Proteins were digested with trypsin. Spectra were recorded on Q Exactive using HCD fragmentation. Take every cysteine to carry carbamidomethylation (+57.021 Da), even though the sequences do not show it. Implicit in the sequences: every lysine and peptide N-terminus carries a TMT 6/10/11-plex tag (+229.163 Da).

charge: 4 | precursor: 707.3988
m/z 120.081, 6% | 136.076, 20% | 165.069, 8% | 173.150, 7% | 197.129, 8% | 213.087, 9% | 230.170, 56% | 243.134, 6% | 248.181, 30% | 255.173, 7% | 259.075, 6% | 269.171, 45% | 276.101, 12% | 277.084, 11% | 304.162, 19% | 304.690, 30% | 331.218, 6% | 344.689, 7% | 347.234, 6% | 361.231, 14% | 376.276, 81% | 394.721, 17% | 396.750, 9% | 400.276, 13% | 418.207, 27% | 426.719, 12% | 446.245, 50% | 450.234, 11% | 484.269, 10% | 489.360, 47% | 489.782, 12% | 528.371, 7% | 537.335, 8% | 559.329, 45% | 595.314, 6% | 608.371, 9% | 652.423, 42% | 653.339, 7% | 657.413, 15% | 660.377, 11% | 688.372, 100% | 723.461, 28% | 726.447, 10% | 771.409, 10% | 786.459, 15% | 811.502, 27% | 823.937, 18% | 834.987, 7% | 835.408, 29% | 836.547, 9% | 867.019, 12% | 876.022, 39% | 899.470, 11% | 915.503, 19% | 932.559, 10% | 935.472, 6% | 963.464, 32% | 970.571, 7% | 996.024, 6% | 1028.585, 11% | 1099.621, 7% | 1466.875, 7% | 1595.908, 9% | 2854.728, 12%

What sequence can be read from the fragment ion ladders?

Taking the precursor at m/z 707.3988 with its charge of 4+, we get a neutral mass of 2825.566 Da.

In the y series, reading runs from the C-terminus and begins at water plus a proton (19.018):
y1 376.276: +357.258 = K(+229.16)
y2 489.360: +113.084 = L/I
y3 652.423: +163.063 = Y
y4 723.461: +71.038 = A
y5 836.547: +113.086 = L/I
End of the y ladder to MH+: 1990.03 = a gap of unknown composition

b ions, from the N-terminus, starting at a proton (1.007):
b1 331.218: +330.211 = T with the terminal +229.16
b2 446.245: +115.027 = D
b3 559.329: +113.084 = L/I
b4 688.372: +129.043 = E
b5 835.408: +147.036 = M(+15.99)
b6 963.464: +128.056 = Q

Between the cleavages of b 963.464 and y 836.547, by the precursor mass: 1027.57 = a gap of unknown composition

Partial sequence: TDLEM[Oxidation]Q[1027.57 Da]LAYLK. Leu and Ile weigh the same, so both are written L.

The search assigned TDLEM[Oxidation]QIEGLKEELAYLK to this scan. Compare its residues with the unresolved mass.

1027.57 = IEGLK[TMT6plex]EE (calculated 1027.575)
The peptide's calculated mass is 2825.570 Da.

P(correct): 0.99
Interpreted peaks: [(376.276, "y1"), (489.360, "y2"), (652.423, "y3"), (723.461, "y4"), (836.547, "y5"), (726.447, "y8^2+"), (811.502, "y10^2+"), (876.022, "y11^2+"), (932.559, "y12^2+"), (331.218, "b1"), (446.245, "b2"), (559.329, "b3"), (688.372, "b4"), (835.408, "b5"), (963.464, "b6"), (996.024, "b13^2+"), (867.019, "y11-H2O^2+"), (771.409, "b5-CH4SO"), (899.470, "b6-CH4SO"), (660.377, "a4"), (935.472, "a6"), (243.134, "int. LE"), (259.075, "int. EM[Oxidation]-H2O"), (276.101, "int. M[Oxidation]Q"), (277.084, "int. EM[Oxidation]"), (528.371, "int. GLK"), (657.413, "int. EGLK"), (136.076, "imm Y"), (230.170, "whole tag")]